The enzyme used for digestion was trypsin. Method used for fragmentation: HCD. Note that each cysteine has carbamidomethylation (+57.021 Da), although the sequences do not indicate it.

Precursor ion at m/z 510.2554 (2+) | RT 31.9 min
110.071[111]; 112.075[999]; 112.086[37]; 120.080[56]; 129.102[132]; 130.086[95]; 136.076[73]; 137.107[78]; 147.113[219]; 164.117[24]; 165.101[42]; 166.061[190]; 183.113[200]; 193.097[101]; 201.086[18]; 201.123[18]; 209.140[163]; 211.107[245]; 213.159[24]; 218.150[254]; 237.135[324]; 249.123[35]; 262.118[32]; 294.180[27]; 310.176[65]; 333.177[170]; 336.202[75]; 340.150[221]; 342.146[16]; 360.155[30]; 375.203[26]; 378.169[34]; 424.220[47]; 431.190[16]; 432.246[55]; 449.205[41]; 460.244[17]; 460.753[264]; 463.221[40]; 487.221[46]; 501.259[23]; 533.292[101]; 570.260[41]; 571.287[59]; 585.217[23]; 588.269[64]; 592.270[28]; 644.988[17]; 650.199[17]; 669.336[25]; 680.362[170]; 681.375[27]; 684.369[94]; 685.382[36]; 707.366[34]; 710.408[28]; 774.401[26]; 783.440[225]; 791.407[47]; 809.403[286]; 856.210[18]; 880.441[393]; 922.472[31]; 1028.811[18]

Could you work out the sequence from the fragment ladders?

With a charge of 2+, the precursor at m/z 510.2554 amounts to 1018.496 Da as a neutral molecule.

We read the y series from the C-terminus, starting from water plus a proton (19.018):
y1 147.113: +128.095 = K
y2 218.150: +71.037 = A
y3 333.177: +115.027 = D
y4 432.246: +99.069 = V
y5 533.292: +101.046 = T
y6 680.362: +147.070 = F
y7 809.403: +129.041 = E
y8 880.441: +71.038 = A
Intact peptide (MH+) less the final y ion: 139.06 = P with the terminal +42.01

From the N-terminus, the b series, with one proton (1.007) as its origin:
b? 211.107: +210.100 = an unresolved gap
b? 340.150: +129.043 = E
b? 487.221: +147.071 = F
b? 588.269: +101.048 = T

The peptide comes out as [+42.0106]-PAEFTVDAK, calculated mass 1018.497 Da.

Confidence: 99%
Assigned peaks:
a1 112.075
immonium F 120.080
y1-H2O 129.102
y1-NH3 130.086
y1 147.113
a2 183.113
b2-H2O 193.097
AE internal 201.086
y2-NH3 201.123
b2 211.107
y2 218.150
FT internal 249.123
y3 333.177
b3 340.150
y4 432.246
AEFT internal 449.205
FTVD internal 463.221
b4 487.221
y5 533.292
b5-H2O 570.260
b5 588.269
y6 680.362
y7 809.403
y8 880.441